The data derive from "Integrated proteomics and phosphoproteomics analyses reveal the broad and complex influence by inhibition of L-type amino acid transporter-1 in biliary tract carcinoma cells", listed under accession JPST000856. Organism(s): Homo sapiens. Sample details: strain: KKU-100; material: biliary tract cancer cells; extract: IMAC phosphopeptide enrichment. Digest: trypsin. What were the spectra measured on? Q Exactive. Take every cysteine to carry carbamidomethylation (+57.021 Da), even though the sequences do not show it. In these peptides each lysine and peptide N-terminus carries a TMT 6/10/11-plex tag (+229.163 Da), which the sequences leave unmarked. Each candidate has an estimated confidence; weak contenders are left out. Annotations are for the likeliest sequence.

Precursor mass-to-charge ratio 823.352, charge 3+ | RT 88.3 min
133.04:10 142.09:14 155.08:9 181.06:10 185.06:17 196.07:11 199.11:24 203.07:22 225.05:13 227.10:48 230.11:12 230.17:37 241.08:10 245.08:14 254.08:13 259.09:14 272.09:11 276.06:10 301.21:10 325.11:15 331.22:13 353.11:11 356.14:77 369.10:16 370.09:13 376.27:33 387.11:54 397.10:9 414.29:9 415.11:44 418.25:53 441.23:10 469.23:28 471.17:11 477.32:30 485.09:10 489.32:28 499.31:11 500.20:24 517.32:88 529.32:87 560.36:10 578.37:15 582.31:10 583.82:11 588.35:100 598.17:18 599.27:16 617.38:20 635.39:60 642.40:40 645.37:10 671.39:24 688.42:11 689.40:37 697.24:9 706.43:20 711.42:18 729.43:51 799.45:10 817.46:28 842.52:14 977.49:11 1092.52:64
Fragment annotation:
m/z 588.35: b4
m/z 517.32: b3
m/z 356.14: int(PEE)
m/z 1092.52: b8
m/z 418.25: b2
m/z 689.40: b5
m/z 230.17: tag ion
m/z 489.32: a3
m/z 469.23: int(PEEI)
m/z 817.46: b6
m/z 671.39: b5-18
m/z 203.07: y2-98
m/z 598.17: y5-98
m/z 331.22: b1
m/z 471.17: int(DPEE)
m/z 977.49: b7
m/z 499.31: b3-18
m/z 582.31: int(PEEII)
m/z 133.04: imm. C(cam)
m/z 485.09: y4-98
m/z 560.36: a4
m/z 799.45: b6-18
m/z 697.24: y6-98
Best candidate: TSVATQCDPEEIIVLS[Phospho]DS[Phospho]D [99%]
Elemental formula: C93[13C]4H161N22[15N]O45P2S
Theoretical neutral mass: 2467.0317 Da
Intensity explained: 45%
Bonds covered: 8 of 18
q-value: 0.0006
Protein's organism: Homo sapiens
Neutral mass: 2467.034 Da